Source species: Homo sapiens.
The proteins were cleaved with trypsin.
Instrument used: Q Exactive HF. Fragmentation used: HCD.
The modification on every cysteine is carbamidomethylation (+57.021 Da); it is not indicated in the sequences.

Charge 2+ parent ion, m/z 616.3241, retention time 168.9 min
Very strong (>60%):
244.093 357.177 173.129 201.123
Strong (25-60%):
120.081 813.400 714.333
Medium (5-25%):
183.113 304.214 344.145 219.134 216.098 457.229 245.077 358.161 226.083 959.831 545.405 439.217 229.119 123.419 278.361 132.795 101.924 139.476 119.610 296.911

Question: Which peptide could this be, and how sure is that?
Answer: NEILDEVISLS (secure)

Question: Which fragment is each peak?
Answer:
201.12 → y2-H2O+
216.10 → a2+
219.13 → y2+
226.08 → b2-H2O+
229.12 → internal-LD
244.09 → b2+
245.08 → internal-DE
344.15 → internal-DEV
357.18 → b3+
358.16 → internal-LDE
457.23 → internal-LDEV
714.33 → b6+
813.40 → b7+

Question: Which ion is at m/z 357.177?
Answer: The ion observed at m/z 357.177 is b3+. It represents the first 3 residues (NEI), charge 1+.